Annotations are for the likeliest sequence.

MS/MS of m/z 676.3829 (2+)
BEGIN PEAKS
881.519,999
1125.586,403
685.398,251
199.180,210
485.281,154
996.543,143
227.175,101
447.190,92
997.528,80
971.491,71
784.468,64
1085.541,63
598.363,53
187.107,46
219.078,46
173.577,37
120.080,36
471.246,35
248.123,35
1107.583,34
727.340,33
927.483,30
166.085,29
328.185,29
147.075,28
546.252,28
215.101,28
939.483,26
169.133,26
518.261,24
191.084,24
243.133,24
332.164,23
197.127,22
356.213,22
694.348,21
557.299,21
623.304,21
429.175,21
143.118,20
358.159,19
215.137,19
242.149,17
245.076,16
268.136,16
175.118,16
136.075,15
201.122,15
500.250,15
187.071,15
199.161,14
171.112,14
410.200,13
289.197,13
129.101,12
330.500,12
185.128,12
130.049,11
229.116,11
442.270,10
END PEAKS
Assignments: [(175.118, "y1 +R"), (485.281, "y5"), (598.363, "y6 +L"), (685.398, "y7 +S"), (784.468, "y8 +V"), (881.519, "y9 +P"), (996.543, "y10 +D"), (1125.586, "y11 +E"), (227.175, "b2 +LI"), (356.213, "b3 +E"), (471.246, "b4 +D"), (1107.583, "y11-H2O"), (199.180, "a2"), (169.133, "internal PV-CO"), (187.107, "internal VS"), (197.127, "internal PV"), (201.122, "internal SL"), (215.137, "internal IE-CO"), (243.133, "internal IE"), (245.076, "internal ED"), (358.159, "internal IED")]
Call: LIEDPVSLPAAAR
Posterior probability: 0.99
Modifications: none
Formula: C60H102N16O19
Theoretical neutral mass: 1350.7507 Da
Precursor mass error: +0.4 ppm
Share of listed intensity explained: 71%
Cleavages seen: 8 of 12
Measured neutral mass: 1350.751 Da
Termini: one end was not made by the enzyme

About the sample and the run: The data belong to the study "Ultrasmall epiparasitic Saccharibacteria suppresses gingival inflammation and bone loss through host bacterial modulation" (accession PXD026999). Material from Schaalia odontolytica was analysed. Experimental condition: material: cell wall; medium: brain heart infusion (BHI) broth; time: 24 h growth; extract: mutanolysin-released cell wall proteins. Digestion was done with trypsin. Which instrument? Orbitrap Fusion.